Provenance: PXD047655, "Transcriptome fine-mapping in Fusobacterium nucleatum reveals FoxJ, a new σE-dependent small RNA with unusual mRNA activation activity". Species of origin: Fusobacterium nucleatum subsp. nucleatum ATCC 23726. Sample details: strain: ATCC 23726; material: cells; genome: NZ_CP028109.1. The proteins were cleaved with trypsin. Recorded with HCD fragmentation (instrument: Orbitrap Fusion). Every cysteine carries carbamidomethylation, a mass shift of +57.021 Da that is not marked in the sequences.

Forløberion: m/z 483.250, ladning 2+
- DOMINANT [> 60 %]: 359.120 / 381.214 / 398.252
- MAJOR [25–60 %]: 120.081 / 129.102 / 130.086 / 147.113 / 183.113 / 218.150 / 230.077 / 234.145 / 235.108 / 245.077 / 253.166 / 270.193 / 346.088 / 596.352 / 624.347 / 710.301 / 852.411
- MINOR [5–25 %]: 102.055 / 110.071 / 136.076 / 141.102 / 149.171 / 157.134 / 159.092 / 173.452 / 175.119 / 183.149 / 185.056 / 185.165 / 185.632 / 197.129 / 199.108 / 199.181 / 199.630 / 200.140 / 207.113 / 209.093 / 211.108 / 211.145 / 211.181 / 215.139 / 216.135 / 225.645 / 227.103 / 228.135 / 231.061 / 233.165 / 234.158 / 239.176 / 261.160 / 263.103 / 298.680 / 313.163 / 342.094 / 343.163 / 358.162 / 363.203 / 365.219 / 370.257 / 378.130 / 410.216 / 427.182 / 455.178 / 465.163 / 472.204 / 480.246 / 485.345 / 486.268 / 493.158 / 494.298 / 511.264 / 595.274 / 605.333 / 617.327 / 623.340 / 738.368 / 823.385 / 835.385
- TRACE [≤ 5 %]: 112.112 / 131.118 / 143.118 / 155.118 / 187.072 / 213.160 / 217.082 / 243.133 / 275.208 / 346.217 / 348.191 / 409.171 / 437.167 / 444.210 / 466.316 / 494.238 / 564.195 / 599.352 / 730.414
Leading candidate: INDEIFSK - 0.99
Modified residues: none; Formula: C43H68N10O15; Calculated mass: 964.4866 Da; Source protein: dTMP kinase (tmk, D5RBS9); Observed mass: 964.485 Da
Interpreted peaks:
ion	m/z
y3	381.21
int. NDE	359.12
y1-H2O	129.10
y2	234.15
y1	147.11
immonium F	120.08
y7	852.41
y1-NH3	130.09
b4	472.20
int. DEI	358.16
y6	738.37
y4	494.30
y7-NH3	835.39
y2-H2O	216.14
y5	623.34
b4-NH3	455.18
a2	200.14
b2-NH3	211.11
y5-H2O	605.33
b2	228.14
immonium E	102.06
y3-H2O	363.20
b3	343.16
a4	444.21
int. IFS	348.19